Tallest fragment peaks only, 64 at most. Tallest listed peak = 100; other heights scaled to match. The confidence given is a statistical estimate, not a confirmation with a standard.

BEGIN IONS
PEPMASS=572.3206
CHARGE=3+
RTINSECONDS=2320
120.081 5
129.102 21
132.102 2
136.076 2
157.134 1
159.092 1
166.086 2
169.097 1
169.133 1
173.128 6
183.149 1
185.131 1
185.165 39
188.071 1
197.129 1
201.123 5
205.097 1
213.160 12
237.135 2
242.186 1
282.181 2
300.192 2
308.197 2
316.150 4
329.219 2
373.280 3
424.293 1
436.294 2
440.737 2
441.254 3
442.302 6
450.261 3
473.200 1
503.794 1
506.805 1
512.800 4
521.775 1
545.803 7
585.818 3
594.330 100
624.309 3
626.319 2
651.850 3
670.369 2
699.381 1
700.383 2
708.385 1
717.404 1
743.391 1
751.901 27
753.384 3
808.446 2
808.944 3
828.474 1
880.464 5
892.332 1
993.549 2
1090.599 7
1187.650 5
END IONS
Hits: {"VISLDPPIKQGQTRY": "near certain"}
Monoisotopic mass: 1713.9414 Da
Explained intensity: 75%
Cleavages seen: 9 of 14
Stretches of unproven order: K9-Q10, G11-Y15
Explained peaks:
136.076  Imm-Y
173.128  IS-CO internal
185.165  a2+
201.123  IS internal
213.160  b2+
242.186  IK internal
282.181  b3-H2O+
300.192  b3+
308.197  PPI internal
316.150  SLD internal
436.294  PPIK internal
440.737  y7++
545.803  y9++
585.818  y10-NH3++
594.330  y10++
624.309  y5+
651.850  y11++
699.381  y12-H2O++
708.385  y12++
743.391  y13-NH3++
751.901  y13++
808.446  y14++
808.944  y14++ isotope
880.464  y7+
993.549  y8+
1090.599  y9+
1187.650  y10+

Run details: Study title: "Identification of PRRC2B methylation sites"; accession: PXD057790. Sample: Homo sapiens. Sample conditions: strain: HEK 293T; extract: chymotrypsin digest. Digestion: chymotrypsin. Spectra were recorded on Q Exactive using HCD fragmentation.